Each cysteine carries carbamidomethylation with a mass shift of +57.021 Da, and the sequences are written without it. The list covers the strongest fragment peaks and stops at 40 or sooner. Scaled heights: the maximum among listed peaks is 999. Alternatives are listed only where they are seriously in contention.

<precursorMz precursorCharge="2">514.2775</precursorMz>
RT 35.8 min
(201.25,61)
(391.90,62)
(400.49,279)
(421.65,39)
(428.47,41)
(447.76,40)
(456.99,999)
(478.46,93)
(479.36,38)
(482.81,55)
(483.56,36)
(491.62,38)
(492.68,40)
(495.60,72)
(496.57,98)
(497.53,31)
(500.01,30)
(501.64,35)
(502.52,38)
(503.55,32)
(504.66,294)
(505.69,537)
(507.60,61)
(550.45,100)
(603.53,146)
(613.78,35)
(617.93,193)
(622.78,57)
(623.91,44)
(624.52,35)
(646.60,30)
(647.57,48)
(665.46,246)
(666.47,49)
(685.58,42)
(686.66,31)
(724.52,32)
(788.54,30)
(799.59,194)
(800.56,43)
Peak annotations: [(550.45, "y4"), (665.46, "y5"), (799.59, "y6"), (400.49, "y6++"), (456.99, "y7++"), (478.46, "b4"), (788.54, "b6"), (647.57, "y5-H2O"), (624.52, "b5-NH3"), (201.25, "a2"), (505.69, "parent-H2O++"), (479.36, "b4 13C"), (666.47, "y5 13C"), (800.56, "y6 13C")]
Candidate: DLK[Label:13C(6)]DYFSK[Label:13C(6)]
Est. probability: 98%
Calculated mass: 1026.5425 Da
Share of listed intensity explained: 62%
Protein match: Heterogeneous nuclear ribonucleoprotein D0 (HNRNPD, Q14103)
Protein positions: 112-119
Organism: Homo sapiens
Observed mass: 1026.540 Da
Stretches of unproven order: Y5-F6, S7-K8

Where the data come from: Sampled organism(s): Homo sapiens. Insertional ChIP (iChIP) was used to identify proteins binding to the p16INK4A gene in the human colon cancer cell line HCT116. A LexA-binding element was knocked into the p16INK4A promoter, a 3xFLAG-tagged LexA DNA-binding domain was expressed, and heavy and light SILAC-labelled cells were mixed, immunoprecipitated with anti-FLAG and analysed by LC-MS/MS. Experimental condition: strain: HCT116; material: cells; treatment: anti-FLAG immunoprecipitation (iChIP of p16INK4A locus). Digestion of the proteins employed trypsin. Instrument: LTQ Orbitrap Velos (fragmentation by CID). Fragment tolerance: 0.5 m/z.